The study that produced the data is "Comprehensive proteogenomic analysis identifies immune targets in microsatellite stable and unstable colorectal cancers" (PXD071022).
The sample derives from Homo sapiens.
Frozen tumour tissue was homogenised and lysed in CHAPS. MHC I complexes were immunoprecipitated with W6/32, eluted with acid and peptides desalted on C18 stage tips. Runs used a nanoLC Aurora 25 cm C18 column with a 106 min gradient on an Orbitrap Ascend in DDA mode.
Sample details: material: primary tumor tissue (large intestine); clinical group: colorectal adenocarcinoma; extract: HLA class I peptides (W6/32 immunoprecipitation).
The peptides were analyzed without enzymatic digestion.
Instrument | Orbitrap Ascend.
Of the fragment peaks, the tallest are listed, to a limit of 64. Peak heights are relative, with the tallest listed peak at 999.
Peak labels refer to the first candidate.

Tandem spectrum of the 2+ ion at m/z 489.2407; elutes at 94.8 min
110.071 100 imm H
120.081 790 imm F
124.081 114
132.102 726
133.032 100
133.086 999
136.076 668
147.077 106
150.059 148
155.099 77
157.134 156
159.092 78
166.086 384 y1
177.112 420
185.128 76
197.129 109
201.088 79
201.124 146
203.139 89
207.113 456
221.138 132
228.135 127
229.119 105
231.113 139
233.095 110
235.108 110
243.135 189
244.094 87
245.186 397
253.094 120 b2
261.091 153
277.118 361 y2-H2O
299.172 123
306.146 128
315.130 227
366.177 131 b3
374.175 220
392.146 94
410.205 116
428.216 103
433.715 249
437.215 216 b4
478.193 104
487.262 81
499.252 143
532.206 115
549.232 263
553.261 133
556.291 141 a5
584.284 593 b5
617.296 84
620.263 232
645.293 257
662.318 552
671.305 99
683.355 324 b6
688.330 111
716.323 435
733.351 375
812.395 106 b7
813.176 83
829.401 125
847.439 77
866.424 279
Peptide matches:
#1 HDIAFVEF 0.99
PTMs: none
Molecular formula: C47H64N10O13
Calculated monoisotopic mass: 976.4654 Da
Error: +1.4 ppm
Intensity explained: 23%
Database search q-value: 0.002
Neutral mass: 976.467 Da
Order not shown by the fragments: H1-D2